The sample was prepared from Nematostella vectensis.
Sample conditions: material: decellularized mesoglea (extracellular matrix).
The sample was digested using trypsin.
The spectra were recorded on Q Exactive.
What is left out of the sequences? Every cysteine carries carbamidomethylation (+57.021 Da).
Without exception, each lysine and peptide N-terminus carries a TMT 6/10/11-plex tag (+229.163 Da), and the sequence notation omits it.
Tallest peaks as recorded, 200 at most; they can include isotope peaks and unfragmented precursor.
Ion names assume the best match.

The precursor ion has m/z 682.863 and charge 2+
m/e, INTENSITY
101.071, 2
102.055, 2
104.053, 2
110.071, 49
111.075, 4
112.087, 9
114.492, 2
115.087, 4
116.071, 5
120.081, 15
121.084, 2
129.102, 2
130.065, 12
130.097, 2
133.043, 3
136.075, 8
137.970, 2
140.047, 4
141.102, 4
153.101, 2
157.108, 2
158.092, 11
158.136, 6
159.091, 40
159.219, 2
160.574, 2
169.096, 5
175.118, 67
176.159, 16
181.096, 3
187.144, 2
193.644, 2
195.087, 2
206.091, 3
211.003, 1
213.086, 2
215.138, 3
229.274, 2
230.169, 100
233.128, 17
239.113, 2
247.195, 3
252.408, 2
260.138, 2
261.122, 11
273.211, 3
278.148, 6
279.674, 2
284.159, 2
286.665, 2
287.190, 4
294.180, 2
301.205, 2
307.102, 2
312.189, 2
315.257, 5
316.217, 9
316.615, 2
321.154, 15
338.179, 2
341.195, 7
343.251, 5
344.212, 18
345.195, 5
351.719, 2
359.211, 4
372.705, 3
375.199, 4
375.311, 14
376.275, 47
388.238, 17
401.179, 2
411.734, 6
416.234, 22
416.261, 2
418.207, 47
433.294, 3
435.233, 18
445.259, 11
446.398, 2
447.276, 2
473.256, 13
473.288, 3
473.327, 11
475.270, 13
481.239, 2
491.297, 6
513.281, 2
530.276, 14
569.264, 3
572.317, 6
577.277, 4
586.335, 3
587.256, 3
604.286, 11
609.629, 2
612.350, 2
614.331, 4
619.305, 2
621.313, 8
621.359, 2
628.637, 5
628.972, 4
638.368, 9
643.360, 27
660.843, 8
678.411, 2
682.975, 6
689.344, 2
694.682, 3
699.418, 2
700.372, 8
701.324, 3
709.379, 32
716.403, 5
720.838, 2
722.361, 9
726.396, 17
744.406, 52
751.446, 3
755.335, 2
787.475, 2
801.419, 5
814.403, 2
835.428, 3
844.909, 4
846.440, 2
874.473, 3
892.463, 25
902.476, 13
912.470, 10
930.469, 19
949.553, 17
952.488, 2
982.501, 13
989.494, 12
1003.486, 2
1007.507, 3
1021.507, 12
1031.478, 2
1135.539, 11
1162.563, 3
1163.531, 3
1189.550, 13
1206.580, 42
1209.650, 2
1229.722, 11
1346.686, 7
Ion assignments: intact tag = 230.169, y1 = 175.118, b5 = 744.406, y3-17 = 418.207, imm. W = 159.091, b4 = 643.360, y7 = 892.463, y3 = 435.233, b1 = 344.212, b5-18 = 726.396, y2-17 = 321.154, b3 = 530.276, b2 = 473.256, y8 = 1021.507, y4-17 = 604.286, y1-17 = 158.092, a2 = 445.259, b6-18 = 912.470, imm. R-17 = 112.087, y5 = 722.361, a1 = 316.217, imm. Y = 136.075, y4 = 621.313, imm. E = 102.055, y1-18 = 157.108, y2 = 338.179
Peptide call: NEGLTWPYR (confidence 0.99)
From protein: Lipoxygenase domain-containing protein (NEMVEDRAFT_v1g145353, A7T4A3)
Taxon: Nematostella vectensis
Residues the ladder does not order: none